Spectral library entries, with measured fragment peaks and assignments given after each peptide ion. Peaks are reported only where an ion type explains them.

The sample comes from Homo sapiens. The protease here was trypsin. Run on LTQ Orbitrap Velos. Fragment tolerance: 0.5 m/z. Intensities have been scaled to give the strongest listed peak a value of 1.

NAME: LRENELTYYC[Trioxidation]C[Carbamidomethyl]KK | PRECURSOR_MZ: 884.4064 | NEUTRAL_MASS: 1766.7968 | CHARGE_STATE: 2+
m/z (Th)     I(rel)       annotation
--------------------------------------
435.22       0.17         y3+
513.17       0.10         b4+
586.18       0.72         y4+
587.15       0.32         y4+ 13C
642.31       0.37         b5+
737.44       0.07         b6-H2O+
749.25       0.56         y5+
750.22       0.28         y5+ 13C
755.36       0.95         b6+
756.28       0.23         b6+ 13C
838.49       0.21         b7-H2O+
839.65       0.10         b7-H2O+ 13C
856.46       0.53         b7+
875.69       0.15         prec-H2O++
912.37       0.53         y6+
913.32       0.20         y6+ 13C
1013.35      1.00         y7+
1014.45      0.31         y7+ 13C
1019.49      0.58         b8+
1020.45      0.43         b8+ 13C
1126.40      0.38         y8+
1164.47      0.12         b9-H2O+
1182.50      0.68         b9+
1183.46      0.41         b9+ 13C
1238.45      0.07         y9-NH3+
1333.41      0.12         b10+
Confidence in the match: 0.90